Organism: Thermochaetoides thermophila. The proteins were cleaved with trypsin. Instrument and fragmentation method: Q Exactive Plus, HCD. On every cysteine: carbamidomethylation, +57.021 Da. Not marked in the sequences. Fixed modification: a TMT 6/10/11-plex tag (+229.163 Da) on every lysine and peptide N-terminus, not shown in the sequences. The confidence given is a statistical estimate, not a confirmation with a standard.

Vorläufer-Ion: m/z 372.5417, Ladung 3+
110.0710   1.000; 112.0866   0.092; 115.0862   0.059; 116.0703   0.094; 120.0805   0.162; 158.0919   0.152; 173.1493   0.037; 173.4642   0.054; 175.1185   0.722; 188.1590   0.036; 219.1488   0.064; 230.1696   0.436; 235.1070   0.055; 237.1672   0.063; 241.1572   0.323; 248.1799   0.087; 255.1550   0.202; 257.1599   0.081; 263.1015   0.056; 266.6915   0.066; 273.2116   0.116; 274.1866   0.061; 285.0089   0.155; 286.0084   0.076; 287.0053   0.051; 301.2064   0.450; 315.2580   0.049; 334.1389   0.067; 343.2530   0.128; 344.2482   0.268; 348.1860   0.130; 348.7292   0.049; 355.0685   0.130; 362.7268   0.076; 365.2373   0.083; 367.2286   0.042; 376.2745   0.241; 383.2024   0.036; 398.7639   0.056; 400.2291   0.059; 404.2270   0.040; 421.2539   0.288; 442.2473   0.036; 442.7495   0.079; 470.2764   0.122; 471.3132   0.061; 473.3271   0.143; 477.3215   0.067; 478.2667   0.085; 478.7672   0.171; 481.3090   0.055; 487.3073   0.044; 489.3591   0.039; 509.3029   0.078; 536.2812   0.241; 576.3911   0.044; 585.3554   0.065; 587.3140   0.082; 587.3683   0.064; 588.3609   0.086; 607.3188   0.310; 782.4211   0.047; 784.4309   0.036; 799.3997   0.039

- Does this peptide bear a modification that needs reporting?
  No.

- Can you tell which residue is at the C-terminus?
  Arginine, symbol R.

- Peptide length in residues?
  Peptide length = 8 residues.

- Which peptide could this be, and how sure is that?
  AAHADFVR - 99%

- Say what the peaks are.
  110.0710 Imm-H; 175.1185 y(1); 301.2064 b(1); 230.1696 intact tag; 607.3188 y(5); 421.2539 y(3); 344.2482 a(2); 536.2812 y(4); 255.1550 b(3)^2; 120.0805 Imm-F; 158.0919 y(1)-NH3; 348.1860 b(5)^2; 273.2116 a(1); 112.0866 Imm-R-NH3; 257.1599 y(2)-NH3; 509.3029 b(3); 334.1389 internal ADF; 274.1866 y(2); 263.1015 internal DF; 235.1070 internal DF-CO; 481.3090 a(3); 404.2270 y(3)-NH3

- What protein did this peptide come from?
  Endodeoxyribonuclease-like protein (CTHT_0007060, G0RYK9, Chaetomium thermophilum), residues 220 to 227.